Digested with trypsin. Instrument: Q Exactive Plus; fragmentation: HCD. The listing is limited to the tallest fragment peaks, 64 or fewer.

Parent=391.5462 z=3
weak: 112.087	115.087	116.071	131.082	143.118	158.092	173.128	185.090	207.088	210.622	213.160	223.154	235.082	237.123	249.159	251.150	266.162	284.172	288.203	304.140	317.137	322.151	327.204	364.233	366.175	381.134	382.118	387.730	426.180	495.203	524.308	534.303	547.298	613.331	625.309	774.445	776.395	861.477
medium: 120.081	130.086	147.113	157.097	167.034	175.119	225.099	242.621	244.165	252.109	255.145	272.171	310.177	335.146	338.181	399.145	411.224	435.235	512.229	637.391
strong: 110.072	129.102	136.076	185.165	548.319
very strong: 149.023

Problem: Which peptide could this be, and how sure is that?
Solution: NHM(+15.99)LLLYPR
ID confidence: secure
Not ruled out: none close

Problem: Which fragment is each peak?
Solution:
110.072 imm H
112.087 imm R-NH3
136.076 imm Y
158.092 y1-NH3
175.119 y1
235.082 b2-NH3
252.109 b2
255.145 y2-NH3
272.171 y2
335.146 b3-CH4SO
381.134 b3-H2O
382.118 b3-NH3
399.145 b3
435.235 y3
495.203 b4-NH3
512.229 b4
548.319 y4
625.309 b5
Probable co-eluting peptide: VLPSHLITYK (3+, m/z 390.90): y1 147.113, b2 213.160, y2 310.177, y3 411.224, y4 524.308, b5 534.303, y5 637.391, y7 861.477